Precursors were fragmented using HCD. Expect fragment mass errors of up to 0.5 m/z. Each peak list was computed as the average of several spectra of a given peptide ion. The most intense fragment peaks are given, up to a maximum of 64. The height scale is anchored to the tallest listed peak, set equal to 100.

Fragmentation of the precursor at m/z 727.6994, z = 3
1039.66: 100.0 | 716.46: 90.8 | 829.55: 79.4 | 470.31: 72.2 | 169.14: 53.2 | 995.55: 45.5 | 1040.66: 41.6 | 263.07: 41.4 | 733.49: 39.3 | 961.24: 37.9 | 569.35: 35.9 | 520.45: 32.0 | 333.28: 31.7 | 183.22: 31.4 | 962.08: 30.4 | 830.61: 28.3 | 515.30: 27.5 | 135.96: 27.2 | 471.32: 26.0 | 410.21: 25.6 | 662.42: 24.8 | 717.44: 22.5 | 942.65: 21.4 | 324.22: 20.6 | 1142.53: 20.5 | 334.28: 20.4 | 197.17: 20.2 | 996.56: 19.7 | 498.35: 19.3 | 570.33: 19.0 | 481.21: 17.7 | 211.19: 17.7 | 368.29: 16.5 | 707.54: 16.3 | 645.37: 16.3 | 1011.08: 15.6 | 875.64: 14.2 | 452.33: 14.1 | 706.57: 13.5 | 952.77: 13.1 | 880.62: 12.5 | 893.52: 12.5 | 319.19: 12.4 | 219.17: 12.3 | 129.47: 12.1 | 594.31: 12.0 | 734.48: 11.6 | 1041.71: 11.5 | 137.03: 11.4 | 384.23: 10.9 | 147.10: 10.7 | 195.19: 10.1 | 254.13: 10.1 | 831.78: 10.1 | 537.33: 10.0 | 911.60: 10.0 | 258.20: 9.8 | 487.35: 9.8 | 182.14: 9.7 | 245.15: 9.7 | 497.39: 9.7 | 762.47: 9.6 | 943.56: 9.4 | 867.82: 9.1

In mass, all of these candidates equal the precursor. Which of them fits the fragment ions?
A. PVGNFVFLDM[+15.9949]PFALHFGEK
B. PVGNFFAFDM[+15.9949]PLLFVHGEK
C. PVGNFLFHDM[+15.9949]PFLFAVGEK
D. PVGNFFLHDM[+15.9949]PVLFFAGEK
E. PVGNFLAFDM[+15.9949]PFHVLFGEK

The peptide is PVGNFFAFDM[+15.9949]PLLFVHGEK (B). Matching the b and y ions to the spectrum gives 6 for A, 19 for B, 7 for C, 7 for D and 9 for E.

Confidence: 0.99
Peak identities:
ion	m/z
y1	147.10
y3	333.28
y4	470.31
y5	569.35
y6	716.46
y7	829.55
y8	942.65
y9	1039.66
y9²⁺	520.45
b2	197.17
b3	254.13
b4	368.29
b5	515.30
b6	662.42
b8	880.62
b9	995.55
b10	1142.53
y4-H2O	452.33
b5-H2O	497.39
b6-NH3	645.37
a2	169.14
a5	487.35
y2-H2O or b5²⁺	258.20
b9²⁺ or b5-NH3	498.35
b7 or b13²⁺	733.49
y4 isotope	471.32
y6 isotope	717.44
y7 isotope	830.61
y8 isotope	943.56
b9 isotope	996.56
y9 isotope	1040.66